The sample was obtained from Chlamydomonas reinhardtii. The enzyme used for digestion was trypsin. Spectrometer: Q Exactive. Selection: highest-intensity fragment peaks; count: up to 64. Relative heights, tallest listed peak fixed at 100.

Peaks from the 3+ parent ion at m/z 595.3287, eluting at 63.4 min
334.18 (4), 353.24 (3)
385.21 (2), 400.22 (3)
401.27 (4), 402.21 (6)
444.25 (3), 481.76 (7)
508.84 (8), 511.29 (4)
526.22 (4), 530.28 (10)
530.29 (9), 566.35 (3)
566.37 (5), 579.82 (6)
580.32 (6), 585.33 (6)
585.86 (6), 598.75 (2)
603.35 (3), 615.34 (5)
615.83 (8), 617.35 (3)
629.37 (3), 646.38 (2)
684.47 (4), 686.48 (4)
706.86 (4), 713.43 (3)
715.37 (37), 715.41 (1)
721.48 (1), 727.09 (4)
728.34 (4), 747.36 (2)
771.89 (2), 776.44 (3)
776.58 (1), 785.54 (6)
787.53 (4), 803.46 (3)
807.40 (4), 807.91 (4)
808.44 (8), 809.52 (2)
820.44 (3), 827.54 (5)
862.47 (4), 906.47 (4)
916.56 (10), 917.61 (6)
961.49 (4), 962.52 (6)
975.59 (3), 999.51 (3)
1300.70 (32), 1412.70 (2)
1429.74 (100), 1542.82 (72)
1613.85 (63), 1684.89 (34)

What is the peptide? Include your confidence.
VAALEAAVAALREEQSR (almost certain)

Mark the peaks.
{"1429.74": "y(13)+", "1542.82": "y(14)+", "1613.85": "y(15)+", "715.37": "y(13)++", "1684.89": "y(16)+", "1300.70": "y(12)+", "530.28": "y(9)++", "580.32": "y(10)++ iso1", "579.82": "y(10)++", "615.34": "y(11)++", "706.86": "y(13)-NH3++", "1412.70": "y(13)-NH3+"}